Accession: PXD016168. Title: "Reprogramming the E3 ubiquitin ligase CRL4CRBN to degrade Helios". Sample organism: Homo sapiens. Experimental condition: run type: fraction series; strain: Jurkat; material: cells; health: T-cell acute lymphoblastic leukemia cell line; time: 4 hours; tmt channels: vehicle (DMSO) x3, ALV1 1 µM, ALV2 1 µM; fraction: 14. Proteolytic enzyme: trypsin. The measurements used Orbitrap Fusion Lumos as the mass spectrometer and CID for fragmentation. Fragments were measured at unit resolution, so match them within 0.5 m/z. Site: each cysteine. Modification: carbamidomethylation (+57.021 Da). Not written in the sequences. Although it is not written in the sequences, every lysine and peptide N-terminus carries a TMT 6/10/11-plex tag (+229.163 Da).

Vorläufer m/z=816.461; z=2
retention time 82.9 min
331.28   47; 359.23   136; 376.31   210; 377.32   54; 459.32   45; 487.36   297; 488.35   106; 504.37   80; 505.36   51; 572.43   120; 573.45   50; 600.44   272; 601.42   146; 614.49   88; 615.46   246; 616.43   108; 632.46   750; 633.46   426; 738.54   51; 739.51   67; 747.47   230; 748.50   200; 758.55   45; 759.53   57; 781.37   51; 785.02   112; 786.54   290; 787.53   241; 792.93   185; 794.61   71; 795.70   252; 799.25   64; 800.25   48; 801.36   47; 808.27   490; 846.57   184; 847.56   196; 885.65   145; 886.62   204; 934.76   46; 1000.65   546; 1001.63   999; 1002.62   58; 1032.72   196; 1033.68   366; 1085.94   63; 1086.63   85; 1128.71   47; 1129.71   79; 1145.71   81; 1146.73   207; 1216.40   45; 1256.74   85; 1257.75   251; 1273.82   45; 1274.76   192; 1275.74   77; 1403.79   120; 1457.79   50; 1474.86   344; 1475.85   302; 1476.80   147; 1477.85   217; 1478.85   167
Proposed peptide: EQLWVDQQK - 99%
Theoretical neutral mass: 1630.9085 Da; Intensity explained: 39%; Bond coverage: 8 of 8; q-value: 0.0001; From protein: Fidgetin-like protein 1 (FIGNL1, Q6PIW4); Residues: 300-308
Peaks accounted for: {"y1": 376.31, "y2": 504.37, "y3": 632.46, "y4": 747.47, "y5": 846.57, "y6": 1032.72, "y7": 1145.71, "y8": 1273.82, "b1": 359.23, "b2": 487.36, "b3": 600.44, "b4": 786.54, "b5": 885.65, "b6": 1000.65, "b8": 1256.74, "y3-H2O": 614.49, "y3-NH3": 615.46, "a1": 331.28, "a2": 459.32, "a3": 572.43, "a4": 758.55, "y1 iso1": 377.32, "b2 iso1": 488.35, "y3-NH3 iso1": 616.43}